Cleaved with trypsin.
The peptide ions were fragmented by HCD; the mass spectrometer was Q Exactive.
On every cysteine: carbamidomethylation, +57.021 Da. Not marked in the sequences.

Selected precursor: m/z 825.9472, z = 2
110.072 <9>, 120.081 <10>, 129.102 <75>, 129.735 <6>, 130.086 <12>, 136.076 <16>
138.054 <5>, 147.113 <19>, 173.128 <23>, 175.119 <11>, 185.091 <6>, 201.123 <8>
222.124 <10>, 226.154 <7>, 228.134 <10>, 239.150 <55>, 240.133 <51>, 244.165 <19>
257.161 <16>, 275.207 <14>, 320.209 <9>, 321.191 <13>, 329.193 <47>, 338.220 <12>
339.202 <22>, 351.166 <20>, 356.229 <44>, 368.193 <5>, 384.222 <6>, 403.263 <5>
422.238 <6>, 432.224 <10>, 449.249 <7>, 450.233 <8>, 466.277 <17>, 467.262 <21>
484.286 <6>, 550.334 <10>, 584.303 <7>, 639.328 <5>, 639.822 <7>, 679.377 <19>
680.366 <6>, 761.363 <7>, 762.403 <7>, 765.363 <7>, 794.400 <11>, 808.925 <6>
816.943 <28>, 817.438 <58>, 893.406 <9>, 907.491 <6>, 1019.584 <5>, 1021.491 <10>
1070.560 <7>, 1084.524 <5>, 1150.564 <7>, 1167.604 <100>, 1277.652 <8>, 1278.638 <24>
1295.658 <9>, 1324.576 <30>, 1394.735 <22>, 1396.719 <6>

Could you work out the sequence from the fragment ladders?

The uncharged mass of the precursor at m/z 825.9472 (2+) is 1649.880 Da.

Here is the y series, read from the C-terminus and starting from water plus a proton (19.018):
y1 147.113: +128.095 = K
y2 275.207: +128.094 = K
y3 403.263: +128.056 = Q
y4 550.334: +147.071 = F
y5 679.377: +129.043 = E
y6 794.400: +115.023 = D
y7 907.491: +113.091 = L/I
y8 1070.560: +163.069 = Y
y9 1167.604: +97.044 = P
y10 1295.658: +128.054 = Q
y11 1394.735: +99.077 = V
Step from the last y ion to MH+: 256.15 = a gap that could be K + Q

b ladder from the N-terminus, baseline proton = 1.007:
b2 257.161: +256.154 = a gap that could be K + Q
b3 356.229: +99.068 = V
b4 484.286: +128.057 = Q

These steps get as far as <256.154>VQPYLDEFQKK, leaving the gaps open. L = Leu or Ile.

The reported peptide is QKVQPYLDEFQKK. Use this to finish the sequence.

256.154 = QK (calculated 256.154)
The peptide's calculated mass is 1649.878 Da.

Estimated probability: 99%
Identified fragments:
| m/z | ion |
|---|---|
| 120.08 | Imm-F |
| 129.10 | y1-H2O |
| 130.09 | y1-NH3 |
| 136.08 | Imm-Y |
| 147.11 | y1 |
| 228.13 | int VQ |
| 239.15 | b2-H2O |
| 240.13 | b2-NH3 |
| 257.16 | b2 |
| 275.21 | y2 |
| 338.22 | b3-H2O |
| 339.20 | b3-NH3 |
| 356.23 | b3 |
| 403.26 | y3 |
| 466.28 | b4-H2O |
| 467.26 | b4-NH3 |
| 484.29 | b4 |
| 550.33 | y4 |
| 584.30 | y9^2 |
| 639.33 | y10-H2O^2 |
| 639.82 | y10-NH3^2 |
| 679.38 | y5 |
| 794.40 | y6 |
| 816.94 | prec-H2O^2 |
| 817.44 | prec-NH3^2 |
| 907.49 | y7 |
| 1070.56 | y8 |
| 1084.52 | b9-NH3 |
| 1150.56 | y9-NH3 |
| 1167.60 | y9 |
| 1277.65 | y10-H2O |
| 1278.64 | y10-NH3 |
| 1295.66 | y10 |
| 1394.74 | y11 |